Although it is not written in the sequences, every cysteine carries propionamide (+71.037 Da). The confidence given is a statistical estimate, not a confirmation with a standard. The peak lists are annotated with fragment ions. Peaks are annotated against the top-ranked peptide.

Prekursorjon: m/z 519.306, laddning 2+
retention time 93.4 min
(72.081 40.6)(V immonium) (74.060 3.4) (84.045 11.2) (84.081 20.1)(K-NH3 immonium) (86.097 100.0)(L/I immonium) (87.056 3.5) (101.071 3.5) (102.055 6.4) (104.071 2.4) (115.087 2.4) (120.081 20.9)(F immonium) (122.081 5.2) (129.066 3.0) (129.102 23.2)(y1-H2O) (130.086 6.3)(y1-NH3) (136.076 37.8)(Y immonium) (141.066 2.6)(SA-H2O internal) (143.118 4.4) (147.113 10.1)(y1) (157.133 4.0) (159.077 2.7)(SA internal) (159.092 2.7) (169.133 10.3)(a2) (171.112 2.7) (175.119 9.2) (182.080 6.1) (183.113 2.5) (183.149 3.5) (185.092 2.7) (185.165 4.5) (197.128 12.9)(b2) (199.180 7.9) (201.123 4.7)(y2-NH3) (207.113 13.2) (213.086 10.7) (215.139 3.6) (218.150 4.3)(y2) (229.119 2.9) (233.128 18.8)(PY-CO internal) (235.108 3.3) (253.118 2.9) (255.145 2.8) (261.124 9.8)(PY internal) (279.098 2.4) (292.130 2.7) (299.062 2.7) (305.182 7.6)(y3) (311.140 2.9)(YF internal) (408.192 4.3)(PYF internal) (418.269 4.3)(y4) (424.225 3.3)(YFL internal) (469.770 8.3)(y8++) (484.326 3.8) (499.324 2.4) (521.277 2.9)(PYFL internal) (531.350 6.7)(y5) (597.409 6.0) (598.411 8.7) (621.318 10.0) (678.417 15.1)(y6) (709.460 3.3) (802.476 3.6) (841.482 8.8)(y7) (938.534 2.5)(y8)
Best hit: VPYFLISAK
Match probability: 99%
Chemical formula: C52H80N10O12
Calculated mass: 1036.5957 Da
Explained intensity: 69%
Bonds covered: 8 of 8
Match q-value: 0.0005
Source protein: Uncharacterized protein (PANT1444_LOCUS8017, A0A7S0HL01)
Protein positions: 244-252
Residues the ladder does not order: none

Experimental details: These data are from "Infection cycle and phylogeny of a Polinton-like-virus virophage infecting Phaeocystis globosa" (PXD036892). The peptides come from proteins digested with trypsin. The method of fragmentation was HCD.